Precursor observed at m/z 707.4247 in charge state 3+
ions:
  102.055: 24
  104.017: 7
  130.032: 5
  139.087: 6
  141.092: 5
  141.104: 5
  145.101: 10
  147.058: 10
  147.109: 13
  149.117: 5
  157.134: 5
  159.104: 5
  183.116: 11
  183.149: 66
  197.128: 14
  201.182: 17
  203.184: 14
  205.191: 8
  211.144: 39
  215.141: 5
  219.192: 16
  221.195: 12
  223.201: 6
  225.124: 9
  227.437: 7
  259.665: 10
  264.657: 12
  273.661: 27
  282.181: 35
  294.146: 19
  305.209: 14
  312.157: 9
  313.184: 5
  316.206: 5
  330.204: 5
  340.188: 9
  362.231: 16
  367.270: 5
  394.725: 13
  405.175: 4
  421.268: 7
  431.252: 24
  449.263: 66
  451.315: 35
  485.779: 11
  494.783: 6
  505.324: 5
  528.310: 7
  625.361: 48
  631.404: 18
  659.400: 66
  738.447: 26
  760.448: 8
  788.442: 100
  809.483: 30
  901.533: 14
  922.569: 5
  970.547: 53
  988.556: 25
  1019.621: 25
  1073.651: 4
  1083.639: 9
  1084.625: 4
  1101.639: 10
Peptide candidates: {"[iTRAQ8plex]-GSPIEISLPIALC[Propionamide]K[iTRAQ8plex]": "good"}
Elemental formula: C82[13C]14H166N22[15N]2O26S | Precursor mass error: -0.6 ppm | Explained intensity: 70% | Backbone bonds with an ion: 12 of 13 | Order taken from the database: P3-I4
Fragment assignments:
788.44: b5
659.40: b4
183.15: internal-PI-CO
449.26: b2
970.55: b7-H2O
625.36: y2
211.14: internal-PI
451.32: y1
282.18: internal-PIA
809.48: y4
738.45: y3
988.56: b7
1019.62: y6
102.06: immonium E
431.25: b2-H2O
631.40: a4
362.23: b1
901.53: b6
305.21: intact tag
1101.64: b8
1083.64: b8-H2O
760.45: a5
421.27: a2
528.31: b3-H2O
313.18: y2 2+
922.57: y5
1073.65: a8

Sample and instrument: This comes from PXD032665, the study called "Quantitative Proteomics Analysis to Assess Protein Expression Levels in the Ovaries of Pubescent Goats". Sample: Capra hircus. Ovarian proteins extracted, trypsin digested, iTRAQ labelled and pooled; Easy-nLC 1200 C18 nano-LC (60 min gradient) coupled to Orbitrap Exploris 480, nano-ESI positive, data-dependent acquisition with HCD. Sample details: strain: Anhui white goat; material: ovary; itraq mix: prepubertal and pubertal ovaries. Protease used: trypsin.